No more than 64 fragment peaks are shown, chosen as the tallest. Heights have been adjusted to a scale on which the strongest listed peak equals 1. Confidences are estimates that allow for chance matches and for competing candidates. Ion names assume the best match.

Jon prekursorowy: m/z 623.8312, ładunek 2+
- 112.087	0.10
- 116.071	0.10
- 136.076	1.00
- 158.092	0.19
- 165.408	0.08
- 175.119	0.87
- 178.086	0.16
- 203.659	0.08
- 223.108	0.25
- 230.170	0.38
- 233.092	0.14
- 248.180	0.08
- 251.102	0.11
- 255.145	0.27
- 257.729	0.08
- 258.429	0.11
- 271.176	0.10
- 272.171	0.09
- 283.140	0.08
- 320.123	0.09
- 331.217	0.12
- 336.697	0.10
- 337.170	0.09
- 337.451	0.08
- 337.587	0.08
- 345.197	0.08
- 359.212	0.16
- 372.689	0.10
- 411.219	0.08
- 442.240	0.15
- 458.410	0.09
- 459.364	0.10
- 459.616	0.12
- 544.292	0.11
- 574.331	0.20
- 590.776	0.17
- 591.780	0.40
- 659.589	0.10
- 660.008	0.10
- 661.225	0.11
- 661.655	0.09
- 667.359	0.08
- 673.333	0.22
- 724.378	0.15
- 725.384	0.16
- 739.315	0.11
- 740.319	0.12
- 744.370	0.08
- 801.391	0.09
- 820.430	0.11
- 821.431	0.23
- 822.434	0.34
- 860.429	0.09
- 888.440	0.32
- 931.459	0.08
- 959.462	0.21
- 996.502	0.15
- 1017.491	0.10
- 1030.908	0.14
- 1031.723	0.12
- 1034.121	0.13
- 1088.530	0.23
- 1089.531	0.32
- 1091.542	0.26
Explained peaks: immonium R-NH3 (112.087), y1-NH3 (158.092), y1 (175.119), whole tag (230.170), y2-NH3 (271.176), a1 (331.217), b1 (359.212), b3 (544.292), y6 (574.331), b4 (673.333), b5 (744.370), b6 (801.391), b8 (959.462)
Candidates, best first:
- [+229.1629]-EGQEAGSALR	almost certain
Elemental formula: C48[13C]4H88N15[15N]O19
Calculated monoisotopic mass: 1245.6516 Da
Intensity explained: 26%
Bonds covered: 7 of 9

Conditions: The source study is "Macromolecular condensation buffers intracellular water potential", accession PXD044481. The sample material stems from Mus musculus. Experimental condition: material: primary lung fibroblasts; tmt channels: control, hypoosmotic, hyperosmotic, low temperature, high temperature (duplicates) mixed in one run. The protease used was trypsin. Data were collected with HCD fragmentation on Q Exactive.